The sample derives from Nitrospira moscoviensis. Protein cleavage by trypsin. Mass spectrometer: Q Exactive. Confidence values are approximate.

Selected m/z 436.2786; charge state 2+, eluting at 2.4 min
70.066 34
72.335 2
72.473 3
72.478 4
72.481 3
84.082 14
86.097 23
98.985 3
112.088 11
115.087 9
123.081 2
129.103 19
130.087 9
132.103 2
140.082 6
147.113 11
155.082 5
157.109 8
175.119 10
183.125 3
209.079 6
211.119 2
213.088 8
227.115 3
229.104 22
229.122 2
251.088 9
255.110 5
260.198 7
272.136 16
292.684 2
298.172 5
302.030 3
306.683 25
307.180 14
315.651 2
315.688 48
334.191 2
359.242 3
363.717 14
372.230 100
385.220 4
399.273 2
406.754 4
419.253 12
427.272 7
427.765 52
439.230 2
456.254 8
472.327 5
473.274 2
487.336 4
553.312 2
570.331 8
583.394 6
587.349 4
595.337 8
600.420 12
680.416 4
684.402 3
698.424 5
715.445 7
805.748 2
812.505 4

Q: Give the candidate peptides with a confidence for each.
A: RDIARIK
Estimated probability: 99%
Close rivals: none found

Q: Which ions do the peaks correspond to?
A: 147.113 -> y1 | 260.198 -> y2 | 487.336 -> y4 | 600.420 -> y5 | 715.445 -> y6 | 272.136 -> b2 | 385.220 -> b3 | 456.254 -> b4 | 306.683 -> b5^2 | 129.103 -> y1-H2O | 130.087 -> y1-NH3 | 399.273 -> y3-NH3 | 583.394 -> y5-NH3 | 698.424 -> y6-NH3 | 255.110 -> b2-NH3 | 439.230 -> b4-NH3 | 595.337 -> b5-NH3 | 298.172 -> b5-NH3^2 | 427.272 -> precursor-H2O^2 | 427.765 -> precursor-NH3^2 | 84.082 -> K-NH3 immonium | 86.097 -> L/I immonium | 112.088 -> R-NH3 immonium

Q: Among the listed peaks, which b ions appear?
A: b2, b3, b4 and b5.